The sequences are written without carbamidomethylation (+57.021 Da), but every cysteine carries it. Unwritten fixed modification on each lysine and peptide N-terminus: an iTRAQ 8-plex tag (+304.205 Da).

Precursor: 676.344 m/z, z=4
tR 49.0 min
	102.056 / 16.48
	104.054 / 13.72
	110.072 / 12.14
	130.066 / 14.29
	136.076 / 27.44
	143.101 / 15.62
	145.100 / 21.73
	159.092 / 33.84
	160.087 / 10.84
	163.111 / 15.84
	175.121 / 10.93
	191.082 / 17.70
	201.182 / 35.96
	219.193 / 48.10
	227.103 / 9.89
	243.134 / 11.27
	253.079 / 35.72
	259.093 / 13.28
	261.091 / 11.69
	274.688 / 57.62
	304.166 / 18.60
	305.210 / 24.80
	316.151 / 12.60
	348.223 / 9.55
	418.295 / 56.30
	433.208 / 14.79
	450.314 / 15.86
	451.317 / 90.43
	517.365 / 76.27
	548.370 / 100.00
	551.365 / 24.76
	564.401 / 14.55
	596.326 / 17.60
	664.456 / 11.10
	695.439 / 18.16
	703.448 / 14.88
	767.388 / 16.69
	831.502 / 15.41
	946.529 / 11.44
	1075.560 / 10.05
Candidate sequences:
- LVWQDESGQEGDMEVFPK (very high, 99%)
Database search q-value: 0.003; Protein's organism: Penaeus vannamei; Neutral mass: 2701.347 Da
Fragment assignments: 451.317 = y1 | 548.370 = y2 | 274.688 = y2^2 | 695.439 = y3 | 348.223 = y3^2 | 418.295 = b1 | 517.365 = b2 | 703.448 = b3 | 831.502 = b4 | 946.529 = b5 | 261.091 = int(ME) | 102.056 = imm(E) | 104.054 = imm(M) | 159.092 = imm(W) | 305.210 = tag ion

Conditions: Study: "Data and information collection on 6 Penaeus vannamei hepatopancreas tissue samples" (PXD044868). Organism(s): Penaeus vannamei. Conditions of this sample: material: hepatopancreas; treatment: white spot syndrome virus infection; time: 12 h post infection. Protease used: trypsin. Spectra were acquired on Q Exactive HF.